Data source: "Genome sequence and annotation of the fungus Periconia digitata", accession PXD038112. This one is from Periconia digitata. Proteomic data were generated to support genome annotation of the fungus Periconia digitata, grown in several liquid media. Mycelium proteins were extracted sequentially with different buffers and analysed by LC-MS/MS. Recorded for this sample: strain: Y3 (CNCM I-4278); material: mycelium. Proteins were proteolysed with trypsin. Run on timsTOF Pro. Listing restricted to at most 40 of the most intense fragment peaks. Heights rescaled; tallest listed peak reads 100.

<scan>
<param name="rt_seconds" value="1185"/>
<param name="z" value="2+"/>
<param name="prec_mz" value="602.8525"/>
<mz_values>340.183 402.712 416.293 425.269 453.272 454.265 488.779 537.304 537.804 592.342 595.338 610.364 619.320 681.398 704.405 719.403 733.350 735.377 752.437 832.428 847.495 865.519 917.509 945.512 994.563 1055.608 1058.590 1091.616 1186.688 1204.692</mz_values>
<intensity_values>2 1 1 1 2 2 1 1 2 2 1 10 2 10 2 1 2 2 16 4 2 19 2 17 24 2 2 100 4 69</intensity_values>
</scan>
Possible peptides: {"IPELAAHGGVLK": "99%"}
Formula: C55H93N15O15
Mass error: -5.9 ppm
Cleavages seen: 8 of 11
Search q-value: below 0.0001
Order not shown by the fragments: H7-V10
Explained peaks: 610.36 y6 | 681.40 y7 | 752.44 y8 | 865.52 y9 | 994.56 y10 | 1091.62 y11 | 340.18 b3 | 453.27 b4 | 595.34 b6 | 945.51 b10 | 1058.59 b11 | 488.78 y10-H2O²⁺ | 537.30 y11-H2O²⁺ | 537.80 y11-NH3²⁺ | 917.51 a10 | 1204.69 precursor | 619.32 int(PELAAH)